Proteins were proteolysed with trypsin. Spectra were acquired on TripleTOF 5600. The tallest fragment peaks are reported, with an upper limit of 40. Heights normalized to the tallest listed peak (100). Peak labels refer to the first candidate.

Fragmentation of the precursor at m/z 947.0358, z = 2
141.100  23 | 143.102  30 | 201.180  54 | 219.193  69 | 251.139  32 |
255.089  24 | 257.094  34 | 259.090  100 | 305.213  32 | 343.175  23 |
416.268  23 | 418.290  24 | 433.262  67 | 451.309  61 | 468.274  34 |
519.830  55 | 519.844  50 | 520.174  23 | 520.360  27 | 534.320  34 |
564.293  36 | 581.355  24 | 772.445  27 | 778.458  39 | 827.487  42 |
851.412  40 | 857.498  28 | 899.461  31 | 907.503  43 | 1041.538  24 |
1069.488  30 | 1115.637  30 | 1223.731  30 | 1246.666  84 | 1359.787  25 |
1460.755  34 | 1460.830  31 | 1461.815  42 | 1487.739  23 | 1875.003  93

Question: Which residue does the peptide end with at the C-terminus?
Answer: Residue: arginine (R).

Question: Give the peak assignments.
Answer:
416.27: y(3)
534.32: b(2)
772.45: y(6)
778.46: b(4)
907.50: b(5)
1115.64: y(9)
1246.67: y(10)

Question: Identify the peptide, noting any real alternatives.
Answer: [+304.2054]-QTLMELTLNEQLR
P(correct): 0.99